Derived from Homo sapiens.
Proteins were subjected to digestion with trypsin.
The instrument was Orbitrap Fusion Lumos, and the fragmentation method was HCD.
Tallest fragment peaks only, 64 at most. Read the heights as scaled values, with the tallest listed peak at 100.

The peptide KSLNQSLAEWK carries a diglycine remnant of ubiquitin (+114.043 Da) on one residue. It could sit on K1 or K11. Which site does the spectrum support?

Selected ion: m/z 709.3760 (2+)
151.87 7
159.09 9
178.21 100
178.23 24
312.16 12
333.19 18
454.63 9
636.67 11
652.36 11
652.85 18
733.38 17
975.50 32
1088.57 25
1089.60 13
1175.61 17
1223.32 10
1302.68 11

The modification is assigned to K1: K[GG]SLNQSLAEWK. There is a fit between y2 at 333.19, y9 at 1088.57 and y10 at 1175.61 and K1, and none between y2 at 333.19, y9 at 1088.57 and y10 at 1175.61 and K11.

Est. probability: 99%
Explained peaks: 975.50 (y8) | 1088.57 (y9) | 333.19 (y2) | 1175.61 (y10) | 733.38 (y6) | 159.09 (Imm-W)